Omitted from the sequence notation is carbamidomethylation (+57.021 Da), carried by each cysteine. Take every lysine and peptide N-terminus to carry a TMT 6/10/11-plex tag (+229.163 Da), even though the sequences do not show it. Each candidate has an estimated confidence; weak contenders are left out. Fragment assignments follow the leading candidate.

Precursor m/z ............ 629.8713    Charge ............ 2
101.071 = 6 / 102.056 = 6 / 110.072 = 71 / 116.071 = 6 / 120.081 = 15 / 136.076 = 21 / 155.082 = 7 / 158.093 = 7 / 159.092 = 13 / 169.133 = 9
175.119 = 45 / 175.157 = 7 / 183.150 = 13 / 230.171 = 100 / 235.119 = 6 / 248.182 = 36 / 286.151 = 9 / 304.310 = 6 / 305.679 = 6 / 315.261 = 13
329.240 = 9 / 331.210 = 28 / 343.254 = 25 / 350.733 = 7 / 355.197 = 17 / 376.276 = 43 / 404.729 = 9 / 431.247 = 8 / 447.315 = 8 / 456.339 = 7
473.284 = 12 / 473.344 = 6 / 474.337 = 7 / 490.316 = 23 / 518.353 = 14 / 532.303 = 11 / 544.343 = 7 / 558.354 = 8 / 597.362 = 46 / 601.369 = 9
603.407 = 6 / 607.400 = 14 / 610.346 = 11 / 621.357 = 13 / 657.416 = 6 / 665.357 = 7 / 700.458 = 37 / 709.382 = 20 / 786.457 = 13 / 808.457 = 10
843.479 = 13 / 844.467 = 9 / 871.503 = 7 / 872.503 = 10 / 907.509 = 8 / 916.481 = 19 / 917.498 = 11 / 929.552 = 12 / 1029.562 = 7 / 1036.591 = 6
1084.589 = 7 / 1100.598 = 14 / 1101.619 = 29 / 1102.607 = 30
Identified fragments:
m/z 175.119: y1 +R
m/z 473.284: y5
m/z 916.481: y9
m/z 343.254: b1 +L
m/z 657.416: b4 +SNL
m/z 786.457: b5 +E
m/z 843.479: b6 +G
m/z 158.093: y1-NH3
m/z 286.151: y3-NH3
m/z 315.261: a1
m/z 621.357: parent-NH3^2
m/z 102.056: imm(E)
m/z 230.171: whole tag
Shortlist:
#1 LSNLEGLGAR: 0.99
Modified residues: only the fixed ones
Molecular formula: C51[13C]4H96N15[15N]O17
Calculated mass: 1257.7244 Da
Explained intensity: 28%
Bonds covered: 5 of 9
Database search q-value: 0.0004
Source protein: Hexosyltransferase (Chpf2, D4ADR5)
Location: 745-754
Precursor neutral mass: 1257.728 Da
Probable second peptide in the scan: HNLDVVSPVPINK/3 at m/z 630.71, with y1 376.276, y2 490.316, y3 603.407, y4 700.458, b4 709.382, b5 808.457

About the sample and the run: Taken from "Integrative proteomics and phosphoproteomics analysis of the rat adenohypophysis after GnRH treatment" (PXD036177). Taxonomy: Rattus norvegicus. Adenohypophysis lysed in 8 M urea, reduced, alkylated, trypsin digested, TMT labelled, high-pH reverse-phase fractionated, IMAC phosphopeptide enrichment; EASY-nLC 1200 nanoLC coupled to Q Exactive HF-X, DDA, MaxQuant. The sample: material: adenohypophysis; multiplexed conditions: negative control and GnRH (gonadorelin) treated. The peptides come from proteins digested with trypsin. The data were collected using HCD fragmentation.